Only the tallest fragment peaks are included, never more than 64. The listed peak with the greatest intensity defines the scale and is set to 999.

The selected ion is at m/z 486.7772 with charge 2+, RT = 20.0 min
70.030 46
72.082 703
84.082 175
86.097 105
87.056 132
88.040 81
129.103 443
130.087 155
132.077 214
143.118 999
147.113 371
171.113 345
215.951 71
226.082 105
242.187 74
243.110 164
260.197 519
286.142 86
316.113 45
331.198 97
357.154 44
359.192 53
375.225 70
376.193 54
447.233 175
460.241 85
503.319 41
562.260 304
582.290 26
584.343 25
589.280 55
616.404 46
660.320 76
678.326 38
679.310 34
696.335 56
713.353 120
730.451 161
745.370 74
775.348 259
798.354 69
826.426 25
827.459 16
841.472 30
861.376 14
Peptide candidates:
- NQNLKDLK | 0.99
PTMs: none; Precursor error: -0.2 ppm; Matched intensity: 42%
Peak annotations:
imm K-NH3 84.082
imm L/I 86.097
a1+ 87.056
imm D 88.040
y1-H2O+ 129.103
y1-NH3+ 130.087
y1+ 147.113
b2-NH3+ 226.082
y2-H2O+ 242.187
b2+ 243.110
y2+ 260.197
b3+ 357.154
y3+ 375.225
y4+ 503.319
y5+ 616.404
b6-NH3+ 696.335
b6+ 713.353
y6+ 730.451
y7-NH3+ 841.472

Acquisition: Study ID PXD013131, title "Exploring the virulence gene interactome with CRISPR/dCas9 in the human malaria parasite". Sample source (organism): Plasmodium falciparum 3D7. Conditions of this sample: strain: 3D7. Digestion was done with trypsin. Fragmentation: HCD; instrument: Q Exactive HF-X.